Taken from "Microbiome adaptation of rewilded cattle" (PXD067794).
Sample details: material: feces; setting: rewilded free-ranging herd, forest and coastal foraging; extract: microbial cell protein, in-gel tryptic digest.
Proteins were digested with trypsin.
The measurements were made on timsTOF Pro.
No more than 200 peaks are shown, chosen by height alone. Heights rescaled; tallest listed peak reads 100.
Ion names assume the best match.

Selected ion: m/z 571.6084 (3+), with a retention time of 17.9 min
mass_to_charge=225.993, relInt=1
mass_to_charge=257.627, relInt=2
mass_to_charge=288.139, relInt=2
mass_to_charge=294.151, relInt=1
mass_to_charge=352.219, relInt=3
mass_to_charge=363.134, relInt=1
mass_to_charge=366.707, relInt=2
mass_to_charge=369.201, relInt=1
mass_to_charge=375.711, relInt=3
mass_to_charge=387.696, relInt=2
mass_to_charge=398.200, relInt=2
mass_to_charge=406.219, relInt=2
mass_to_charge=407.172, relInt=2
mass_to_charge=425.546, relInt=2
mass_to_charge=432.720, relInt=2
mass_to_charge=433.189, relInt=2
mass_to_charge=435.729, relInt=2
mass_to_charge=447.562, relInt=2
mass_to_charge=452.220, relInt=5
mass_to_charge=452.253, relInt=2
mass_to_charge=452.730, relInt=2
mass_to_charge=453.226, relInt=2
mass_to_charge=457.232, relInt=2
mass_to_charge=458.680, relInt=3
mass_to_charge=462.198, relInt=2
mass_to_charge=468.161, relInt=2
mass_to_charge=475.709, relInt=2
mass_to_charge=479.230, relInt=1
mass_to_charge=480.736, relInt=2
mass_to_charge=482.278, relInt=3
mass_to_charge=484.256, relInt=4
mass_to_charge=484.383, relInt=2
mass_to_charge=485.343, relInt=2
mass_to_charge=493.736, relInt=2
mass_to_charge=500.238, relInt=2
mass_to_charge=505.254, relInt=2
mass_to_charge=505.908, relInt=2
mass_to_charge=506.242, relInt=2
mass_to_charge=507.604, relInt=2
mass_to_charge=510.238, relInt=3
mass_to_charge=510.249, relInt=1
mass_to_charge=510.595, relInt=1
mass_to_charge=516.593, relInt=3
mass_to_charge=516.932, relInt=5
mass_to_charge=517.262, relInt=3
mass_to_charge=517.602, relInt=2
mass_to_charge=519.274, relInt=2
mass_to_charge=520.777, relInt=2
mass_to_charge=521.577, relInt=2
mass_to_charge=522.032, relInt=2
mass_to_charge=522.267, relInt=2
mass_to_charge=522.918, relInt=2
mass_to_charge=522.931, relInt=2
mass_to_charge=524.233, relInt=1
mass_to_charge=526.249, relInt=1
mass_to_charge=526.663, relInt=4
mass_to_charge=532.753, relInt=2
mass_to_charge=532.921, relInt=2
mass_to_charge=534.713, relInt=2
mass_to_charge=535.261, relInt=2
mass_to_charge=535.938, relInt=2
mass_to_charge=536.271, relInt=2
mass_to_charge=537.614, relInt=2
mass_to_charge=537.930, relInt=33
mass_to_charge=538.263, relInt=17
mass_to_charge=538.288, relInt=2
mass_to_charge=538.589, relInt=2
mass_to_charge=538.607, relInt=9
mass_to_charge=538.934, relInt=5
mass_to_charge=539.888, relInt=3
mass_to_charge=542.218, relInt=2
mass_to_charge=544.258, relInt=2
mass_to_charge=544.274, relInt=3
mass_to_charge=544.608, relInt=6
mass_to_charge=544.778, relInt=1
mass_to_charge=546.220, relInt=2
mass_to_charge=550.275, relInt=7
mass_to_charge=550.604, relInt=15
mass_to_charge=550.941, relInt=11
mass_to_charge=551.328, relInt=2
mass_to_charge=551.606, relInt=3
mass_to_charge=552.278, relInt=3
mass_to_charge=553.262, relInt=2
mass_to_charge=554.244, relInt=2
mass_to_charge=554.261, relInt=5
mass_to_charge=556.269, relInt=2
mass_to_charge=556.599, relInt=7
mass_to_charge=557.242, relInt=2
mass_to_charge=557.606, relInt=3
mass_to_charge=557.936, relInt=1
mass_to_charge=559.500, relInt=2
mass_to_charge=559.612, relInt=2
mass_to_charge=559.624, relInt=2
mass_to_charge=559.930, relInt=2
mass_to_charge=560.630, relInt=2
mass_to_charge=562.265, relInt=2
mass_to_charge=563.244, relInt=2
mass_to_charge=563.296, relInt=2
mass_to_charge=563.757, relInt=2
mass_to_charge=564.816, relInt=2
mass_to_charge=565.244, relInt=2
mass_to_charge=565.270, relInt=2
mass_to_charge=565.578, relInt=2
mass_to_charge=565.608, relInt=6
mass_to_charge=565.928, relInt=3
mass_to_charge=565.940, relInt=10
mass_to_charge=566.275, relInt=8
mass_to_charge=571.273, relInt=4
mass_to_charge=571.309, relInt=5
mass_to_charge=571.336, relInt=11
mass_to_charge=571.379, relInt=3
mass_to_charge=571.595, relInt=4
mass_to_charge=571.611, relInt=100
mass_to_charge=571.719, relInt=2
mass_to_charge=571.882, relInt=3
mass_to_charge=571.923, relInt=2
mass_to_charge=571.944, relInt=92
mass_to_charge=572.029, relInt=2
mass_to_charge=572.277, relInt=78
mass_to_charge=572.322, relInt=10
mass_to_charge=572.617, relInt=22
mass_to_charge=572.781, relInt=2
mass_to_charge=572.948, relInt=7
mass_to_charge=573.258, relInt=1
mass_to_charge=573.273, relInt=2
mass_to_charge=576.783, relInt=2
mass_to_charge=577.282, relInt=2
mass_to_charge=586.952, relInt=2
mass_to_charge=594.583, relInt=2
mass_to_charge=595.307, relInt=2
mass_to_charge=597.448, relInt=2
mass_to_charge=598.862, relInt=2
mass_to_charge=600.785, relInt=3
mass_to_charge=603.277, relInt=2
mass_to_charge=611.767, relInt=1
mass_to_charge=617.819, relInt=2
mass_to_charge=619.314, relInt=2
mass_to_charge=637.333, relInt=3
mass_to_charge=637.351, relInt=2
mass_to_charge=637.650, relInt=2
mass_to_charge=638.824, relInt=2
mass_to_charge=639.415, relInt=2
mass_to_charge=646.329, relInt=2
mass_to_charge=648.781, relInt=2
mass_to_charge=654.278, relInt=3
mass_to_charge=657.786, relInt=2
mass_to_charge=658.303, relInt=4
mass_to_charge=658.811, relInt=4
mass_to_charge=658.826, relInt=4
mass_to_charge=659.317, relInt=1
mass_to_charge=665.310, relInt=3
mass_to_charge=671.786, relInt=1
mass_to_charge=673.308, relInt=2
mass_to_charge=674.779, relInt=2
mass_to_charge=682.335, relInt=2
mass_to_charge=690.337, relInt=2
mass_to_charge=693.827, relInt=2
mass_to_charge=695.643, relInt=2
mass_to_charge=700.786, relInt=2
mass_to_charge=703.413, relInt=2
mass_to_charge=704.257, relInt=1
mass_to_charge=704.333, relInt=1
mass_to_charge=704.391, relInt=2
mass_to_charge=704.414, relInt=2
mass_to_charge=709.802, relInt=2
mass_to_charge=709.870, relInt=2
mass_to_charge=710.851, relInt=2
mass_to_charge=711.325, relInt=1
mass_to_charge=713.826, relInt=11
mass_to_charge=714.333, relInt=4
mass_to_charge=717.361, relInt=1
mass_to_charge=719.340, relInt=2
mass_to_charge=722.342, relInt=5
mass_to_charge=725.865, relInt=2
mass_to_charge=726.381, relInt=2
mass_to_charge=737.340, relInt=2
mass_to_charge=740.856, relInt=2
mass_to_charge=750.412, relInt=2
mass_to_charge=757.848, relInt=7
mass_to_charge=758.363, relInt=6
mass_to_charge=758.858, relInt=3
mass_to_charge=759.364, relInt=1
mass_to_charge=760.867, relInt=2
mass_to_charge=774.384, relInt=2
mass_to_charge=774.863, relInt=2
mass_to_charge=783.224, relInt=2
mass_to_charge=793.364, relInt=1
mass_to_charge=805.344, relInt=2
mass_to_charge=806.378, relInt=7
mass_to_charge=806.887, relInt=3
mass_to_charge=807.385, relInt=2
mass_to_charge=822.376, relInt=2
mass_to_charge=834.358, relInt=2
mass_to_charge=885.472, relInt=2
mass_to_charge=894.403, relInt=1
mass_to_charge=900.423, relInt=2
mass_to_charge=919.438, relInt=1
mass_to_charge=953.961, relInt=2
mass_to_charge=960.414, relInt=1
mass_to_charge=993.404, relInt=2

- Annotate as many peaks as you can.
  294.151 y2, 366.707 y6-H2O 2+, 375.711 y6 2+, 398.200 b4, 452.220 y4, 453.226 y4 13C, 519.274 y9 2+, 544.778 y10-CH4SO 2+, 550.275 precursor-CH4SO 3+, 565.608 precursor-H2O 3+, 565.940 precursor-NH3 3+, 566.275 precursor-NH3 3+ 13C, 571.611 precursor 3+, 576.783 y10 2+, 577.282 y10 2+ 13C, 619.314 y5-H2O, 637.333 y5, 658.303 y11 2+, 690.337 y12-CH4SO 2+, 713.826 y12-NH3 2+, 714.333 y12-NH3 2+ 13C, 722.342 y12 2+, 750.412 y6, 757.848 y13 2+, 774.384 y14-CH4SO 2+, 774.863 b14-H2O 2+, 806.378 y14 2+, 806.887 y14 2+ 13C, 807.385 y14 2+ 13C2, 834.358 b8

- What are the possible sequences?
  TPAQYDASELK(+57.02)ASM(+15.99)K
Confidence: 90%